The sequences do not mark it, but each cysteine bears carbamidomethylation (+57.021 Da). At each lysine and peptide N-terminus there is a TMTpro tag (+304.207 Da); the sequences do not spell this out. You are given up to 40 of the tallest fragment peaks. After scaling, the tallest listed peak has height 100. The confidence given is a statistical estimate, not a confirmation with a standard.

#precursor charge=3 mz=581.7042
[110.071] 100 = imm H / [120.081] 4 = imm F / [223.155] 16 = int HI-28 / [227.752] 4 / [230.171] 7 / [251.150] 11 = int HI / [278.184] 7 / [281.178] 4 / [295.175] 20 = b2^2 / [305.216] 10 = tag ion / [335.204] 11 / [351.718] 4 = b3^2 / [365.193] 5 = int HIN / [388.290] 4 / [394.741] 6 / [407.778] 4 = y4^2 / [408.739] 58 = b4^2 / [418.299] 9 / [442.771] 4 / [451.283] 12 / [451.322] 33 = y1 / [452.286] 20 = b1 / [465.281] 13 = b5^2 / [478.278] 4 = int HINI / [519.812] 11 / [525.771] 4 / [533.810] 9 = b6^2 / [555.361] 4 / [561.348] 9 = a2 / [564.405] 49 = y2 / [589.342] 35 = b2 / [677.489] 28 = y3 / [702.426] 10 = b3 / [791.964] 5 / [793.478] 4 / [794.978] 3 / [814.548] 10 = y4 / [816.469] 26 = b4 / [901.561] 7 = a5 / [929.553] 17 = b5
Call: FHINIHILK (prob. 0.99)
PTMs: only the fixed ones
Share of listed intensity explained: 83%
Organism: Homo sapiens
Order not fixed by the main ion series: none

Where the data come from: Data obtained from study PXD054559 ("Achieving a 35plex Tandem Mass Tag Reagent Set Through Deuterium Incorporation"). Material from Homo sapiens was analysed. Sample details: material: cells. The proteins underwent trypsin digestion. For these spectra the fragmentation method was HCD.